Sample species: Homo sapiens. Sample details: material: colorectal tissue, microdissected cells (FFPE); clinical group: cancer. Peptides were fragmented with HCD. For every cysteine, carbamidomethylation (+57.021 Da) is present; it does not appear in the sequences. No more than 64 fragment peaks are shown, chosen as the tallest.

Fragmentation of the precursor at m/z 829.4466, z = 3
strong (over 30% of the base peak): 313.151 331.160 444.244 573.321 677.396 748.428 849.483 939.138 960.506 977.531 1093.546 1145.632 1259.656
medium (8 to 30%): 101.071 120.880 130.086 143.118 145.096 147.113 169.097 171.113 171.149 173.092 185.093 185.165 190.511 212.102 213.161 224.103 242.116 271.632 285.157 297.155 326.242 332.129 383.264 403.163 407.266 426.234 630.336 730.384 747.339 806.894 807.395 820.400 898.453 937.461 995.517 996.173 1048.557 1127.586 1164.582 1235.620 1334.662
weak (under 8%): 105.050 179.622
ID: ATSAIITNDGIGINPAQTAGNVFLK, 90%
Calculated mass: 2485.3177 Da
Bond coverage: 11 of 24
Taxon: Homo sapiens
Ions assigned:
  147.113 y1
  407.266 y3
  677.396 y6
  748.428 y7
  849.483 y8
  977.531 y9
  1145.632 y11
  573.321 y11(2+)
  1259.656 y12
  630.336 y12(2+)
  173.092 b2
  331.160 b4
  444.244 b5
  130.086 y1-NH3
  960.506 y9-NH3
  242.116 b3-H2O
  313.151 b4-H2O
  426.234 b5-H2O
  145.096 a2
  143.118 int(GI-CO)
  169.097 int(PA)
  171.113 int(GI)
  212.102 int(NP)
  285.157 int(GIN)
  297.155 int(PAQ)
  101.071 Q immonium